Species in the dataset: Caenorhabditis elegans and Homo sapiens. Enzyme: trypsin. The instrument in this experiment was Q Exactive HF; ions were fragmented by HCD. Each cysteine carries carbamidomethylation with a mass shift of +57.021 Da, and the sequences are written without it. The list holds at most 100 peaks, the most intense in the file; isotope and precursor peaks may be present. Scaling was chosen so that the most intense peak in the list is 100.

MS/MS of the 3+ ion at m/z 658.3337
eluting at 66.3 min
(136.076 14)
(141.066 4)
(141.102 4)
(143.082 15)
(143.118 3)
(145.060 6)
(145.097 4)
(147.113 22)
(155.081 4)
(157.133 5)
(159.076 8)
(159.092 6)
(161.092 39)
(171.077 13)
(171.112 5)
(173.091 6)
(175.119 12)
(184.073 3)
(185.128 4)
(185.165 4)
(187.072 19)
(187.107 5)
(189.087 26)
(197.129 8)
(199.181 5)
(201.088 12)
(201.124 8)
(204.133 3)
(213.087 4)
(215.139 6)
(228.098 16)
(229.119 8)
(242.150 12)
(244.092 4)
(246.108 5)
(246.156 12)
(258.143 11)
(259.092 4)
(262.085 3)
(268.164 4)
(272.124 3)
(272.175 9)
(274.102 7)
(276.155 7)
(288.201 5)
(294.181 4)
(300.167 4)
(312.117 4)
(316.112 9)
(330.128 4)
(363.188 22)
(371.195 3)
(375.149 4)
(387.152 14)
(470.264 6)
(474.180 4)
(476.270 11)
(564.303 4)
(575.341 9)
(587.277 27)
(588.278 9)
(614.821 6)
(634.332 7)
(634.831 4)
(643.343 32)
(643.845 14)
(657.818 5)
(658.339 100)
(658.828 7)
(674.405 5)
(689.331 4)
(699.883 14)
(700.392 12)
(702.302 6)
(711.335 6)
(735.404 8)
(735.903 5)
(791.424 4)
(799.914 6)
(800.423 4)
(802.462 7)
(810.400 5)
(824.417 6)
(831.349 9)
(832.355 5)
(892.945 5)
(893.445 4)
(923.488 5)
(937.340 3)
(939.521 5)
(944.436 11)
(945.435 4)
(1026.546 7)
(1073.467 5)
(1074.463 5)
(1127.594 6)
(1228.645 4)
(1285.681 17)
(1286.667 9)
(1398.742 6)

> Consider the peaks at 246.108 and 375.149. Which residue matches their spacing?
Gap 129.041: glutamate (E), residue mass 129.043.

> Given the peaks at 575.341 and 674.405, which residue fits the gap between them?
They sit 99.064 apart, and that matches valine (V) (residue mass 99.068).

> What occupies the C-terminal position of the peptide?
That is lysine (K).

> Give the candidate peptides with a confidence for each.
TSGEEAIGTTSHQVVLSEK (confidence 99%)

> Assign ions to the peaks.
y(1) at 147.113, y(2) at 276.155, y(3) at 363.188, y(4) at 476.270, y(5) at 575.341, y(6) at 674.405, y(7) at 802.462, y(8) at 939.521, y(8)^2 at 470.264, y(9) at 1026.546, y(10) at 1127.594, y(10)^2 at 564.303, y(11) at 1228.645, y(11)^2 at 614.821, y(12) at 1285.681, y(12)^2 at 643.343, y(13) at 1398.742, y(13)^2 at 699.883, y(14)^2 at 735.404, y(15)^2 at 799.914, y(17)^2 at 892.945, b(2) at 189.087, b(3) at 246.108, b(4) at 375.149, y(2)-18 at 258.143, y(3)-18^2 at 173.091, y(12)-18^2 at 634.332, y(15)-17^2 at 791.424, b(2)-18 at 171.077, b(3)-18 at 228.098, a(2) at 161.092, int GT-18 at 141.066, int IG-28 at 143.118, int SG at 145.060, int AI-28 at 157.133, int GT at 159.076, int IG at 171.112, int AI at 185.128, int GE at 187.072, int EA at 201.088, int LS at 201.124, int EE at 259.092, int SGE at 274.102, int EEA-18 at 312.117, int GEE at 316.112, int EEA at 330.128, int GEEA at 387.152, y(12)-18^2 isotope at 634.831, y(12)^2 isotope at 643.845, y(13)^2 isotope at 700.392, y(14)^2 isotope at 735.903, y(17)^2 isotope at 893.445
Apparently also in the isolation window: AAVELEDPEDAR/2 at m/z 657.81, with b(2) at 143.082, y(1) at 175.119, b(3) at 242.150, y(2) at 246.156, y(5) at 587.277, y(6) at 702.302, y(7) at 831.349, y(9) at 1073.467